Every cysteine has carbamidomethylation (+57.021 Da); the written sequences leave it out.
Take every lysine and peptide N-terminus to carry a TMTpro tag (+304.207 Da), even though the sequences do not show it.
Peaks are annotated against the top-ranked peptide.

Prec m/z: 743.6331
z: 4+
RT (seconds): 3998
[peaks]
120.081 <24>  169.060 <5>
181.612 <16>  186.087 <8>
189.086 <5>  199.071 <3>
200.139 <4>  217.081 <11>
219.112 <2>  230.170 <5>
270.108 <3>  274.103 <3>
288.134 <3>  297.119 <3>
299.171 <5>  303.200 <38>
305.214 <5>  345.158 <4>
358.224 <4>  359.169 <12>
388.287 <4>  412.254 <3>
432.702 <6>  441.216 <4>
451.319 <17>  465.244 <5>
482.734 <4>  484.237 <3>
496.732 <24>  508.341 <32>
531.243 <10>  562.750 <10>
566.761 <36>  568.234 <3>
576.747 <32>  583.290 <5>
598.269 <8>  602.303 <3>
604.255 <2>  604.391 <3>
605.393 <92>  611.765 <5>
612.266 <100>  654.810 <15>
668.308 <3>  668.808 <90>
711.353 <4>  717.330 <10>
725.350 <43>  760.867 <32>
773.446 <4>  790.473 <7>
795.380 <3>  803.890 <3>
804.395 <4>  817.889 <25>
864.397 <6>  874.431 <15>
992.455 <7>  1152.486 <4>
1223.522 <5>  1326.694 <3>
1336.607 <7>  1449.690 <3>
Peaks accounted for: [(612.266, "b7^2"), (605.393, "y3"), (668.808, "b8^2"), (725.350, "b9^2"), (303.200, "y3^2"), (576.747, "b6^2"), (760.867, "b10^2"), (508.341, "y2"), (817.889, "b11^2"), (496.732, "b5^2"), (120.081, "imm F"), (451.319, "y1"), (874.431, "b12^2"), (359.169, "b3^2"), (217.081, "int SE"), (717.330, "b3"), (186.087, "int AN"), (992.455, "b5"), (790.473, "y5"), (1336.607, "b8"), (864.397, "b4"), (432.702, "b4^2"), (189.086, "int SE-CO"), (299.171, "int LAN"), (305.214, "whole tag"), (465.244, "b1"), (1223.522, "b7"), (1152.486, "b6"), (345.158, "int CAL"), (773.446, "y5-NH3"), (602.303, "b2"), (568.234, "b6-NH3^2"), (274.103, "int SEG"), (412.254, "int LLAN"), (199.071, "int SE-H2O"), (1449.690, "b9"), (219.112, "int FA")]
Peptide call: CHDFQCALLANLFASEGQPGK
Reliability: 99%
Monoisotopic mass: 2970.4977 Da; Explained intensity: 80%; Taxon: Homo sapiens

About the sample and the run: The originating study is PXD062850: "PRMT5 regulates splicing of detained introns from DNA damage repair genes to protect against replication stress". Sample origin: Homo sapiens. The sample: material: Merkel cell carcinoma cells. The digestion used trypsin. The mass spectrometer used was Orbitrap Eclipse, with HCD as the fragmentation method.